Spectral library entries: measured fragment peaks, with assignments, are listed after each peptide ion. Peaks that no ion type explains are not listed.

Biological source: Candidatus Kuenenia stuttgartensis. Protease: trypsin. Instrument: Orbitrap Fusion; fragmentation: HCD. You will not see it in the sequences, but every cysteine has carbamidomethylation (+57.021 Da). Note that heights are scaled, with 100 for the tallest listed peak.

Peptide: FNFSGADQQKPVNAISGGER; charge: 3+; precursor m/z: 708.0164
120.082 56 (immonium F)
175.120 5 (y1)
234.125 11 (a2)
244.094 6 (internal DQ)
245.093 15 (b2-NH3)
257.162 3 (internal QK)
262.120 57 (b2)
331.127 4 (internal SGAD)
372.153 6 (internal DQQ)
409.189 9 (b3)
418.207 6 (y4)
505.239 25 (y5)
564.315 8 (y11 2+)
618.324 13 (y6)
683.369 5 (y13-H2O 2+)
683.863 8 (y13-NH3 2+)
689.361 10 (y7)
692.374 5 (y13 2+)
749.888 10 (y14 2+)
785.407 6 (y15 2+)
803.405 19 (y8)
813.918 26 (y16 2+)
848.923 6 (y17-NH3 2+)
857.434 44 (y17 2+)
902.474 6 (y9)
922.458 5 (y18-NH3 2+)
930.969 34 (y18 2+)
987.990 7 (y19 2+)
999.527 100 (y10)
1127.623 14 (y11)
1255.682 5 (y12)
Certainty: very high

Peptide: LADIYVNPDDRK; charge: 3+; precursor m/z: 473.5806
129.103 10 (y1-H2O)
136.077 62 (immonium Y)
157.135 51 (a2)
159.077 8 (internal AD-CO)
185.130 26 (b2)
187.073 12 (internal AD)
201.125 47 (internal DI-CO)
229.120 27 (internal DI)
235.146 28 (internal YV-CO)
249.161 11 (internal IY-CO)
263.141 14 (internal YV)
277.156 13 (internal IY)
300.157 49 (b3)
303.216 21 (y2)
315.666 18 (y5 2+)
372.688 10 (y6 2+)
377.184 8 (internal YVN)
392.184 25 (internal DIY)
418.243 43 (y3)
463.222 13 (internal ADIY)
503.755 10 (y8 2+)
533.271 13 (y4)
630.325 100 (y5)
727.341 23 (y6-NH3)
744.369 91 (y6)
826.410 9 (y7-NH3)
843.438 56 (y7)
1006.502 36 (y8)
Certainty: very high